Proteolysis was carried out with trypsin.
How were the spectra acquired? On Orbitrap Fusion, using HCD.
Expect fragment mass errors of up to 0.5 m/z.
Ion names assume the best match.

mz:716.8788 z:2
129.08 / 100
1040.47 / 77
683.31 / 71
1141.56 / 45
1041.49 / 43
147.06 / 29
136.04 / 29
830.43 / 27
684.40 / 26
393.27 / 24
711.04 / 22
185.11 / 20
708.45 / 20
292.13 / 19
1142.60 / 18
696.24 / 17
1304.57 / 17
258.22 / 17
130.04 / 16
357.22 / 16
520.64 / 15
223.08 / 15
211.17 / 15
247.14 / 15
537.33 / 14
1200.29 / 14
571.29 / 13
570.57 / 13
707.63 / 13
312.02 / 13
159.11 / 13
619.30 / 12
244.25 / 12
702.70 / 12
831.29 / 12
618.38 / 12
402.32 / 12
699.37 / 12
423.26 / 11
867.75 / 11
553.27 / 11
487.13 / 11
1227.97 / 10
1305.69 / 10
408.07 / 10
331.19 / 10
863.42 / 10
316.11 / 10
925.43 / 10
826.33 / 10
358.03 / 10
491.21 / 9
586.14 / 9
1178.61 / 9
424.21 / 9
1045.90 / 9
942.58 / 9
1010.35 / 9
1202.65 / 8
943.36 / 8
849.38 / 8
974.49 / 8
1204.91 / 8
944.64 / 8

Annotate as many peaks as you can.
y1 at 147.06; y3 at 423.26; y5 at 683.31; y8 at 1040.47; y9 at 1141.56; y9^2+ at 571.29; y10 at 1304.57; b2 at 292.13; b3 at 393.27; y1-18 at 129.08; y7-18 at 925.43; y6 or b7-17 at 830.43; Y immonium at 136.04; y5 isotope at 684.40; y8 isotope at 1041.49; y9 isotope at 1142.60; y10 isotope at 1305.69

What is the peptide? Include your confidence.
KYTPLFPYFEK
Conf.: 99%

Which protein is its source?
Isoleucine--tRNA ligase, cytoplasmic (iars1.S, Q6P284), residues 288 to 298 (other genes whose proteins hold it: 1).

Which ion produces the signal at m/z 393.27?
m/z 393.27 represents b3, namely the first 3 residues (KYT), charge 1+.

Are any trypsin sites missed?
1 in total, after K1.

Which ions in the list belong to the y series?
y1, y3, y5, y8, y9 and y10.